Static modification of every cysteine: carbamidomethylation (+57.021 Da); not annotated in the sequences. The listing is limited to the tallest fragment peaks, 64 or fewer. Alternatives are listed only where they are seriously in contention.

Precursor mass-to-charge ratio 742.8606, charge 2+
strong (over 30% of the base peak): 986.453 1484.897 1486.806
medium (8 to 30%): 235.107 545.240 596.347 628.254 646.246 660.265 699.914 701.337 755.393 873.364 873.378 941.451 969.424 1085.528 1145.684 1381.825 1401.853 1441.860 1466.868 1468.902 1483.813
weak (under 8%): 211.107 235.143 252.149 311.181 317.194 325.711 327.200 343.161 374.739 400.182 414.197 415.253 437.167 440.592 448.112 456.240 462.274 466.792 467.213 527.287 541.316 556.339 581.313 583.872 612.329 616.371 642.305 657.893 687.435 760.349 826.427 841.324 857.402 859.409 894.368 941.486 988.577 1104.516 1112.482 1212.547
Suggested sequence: LNVVDCGDLVYAF
Confidence: 60%
Competing matches: other, 40%
Peaks accounted for: b2-NH3 = 211.107, b3 = 327.200, y3 = 400.182, y5 = 612.329, b6 = 701.337, b8 = 873.378, b9-NH3 = 969.424, b9 = 986.453, b10 = 1085.528

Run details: Organisms in this study: Saccharomyces cerevisiae and Escherichia coli str. K-12 substr. W3110. Experimental condition: extract: newly synthesised protein eluate (amino acid-blocked streptavidin beads). enzyme=trypsin. Source instrument: Bruker Daltonics timsTOF series.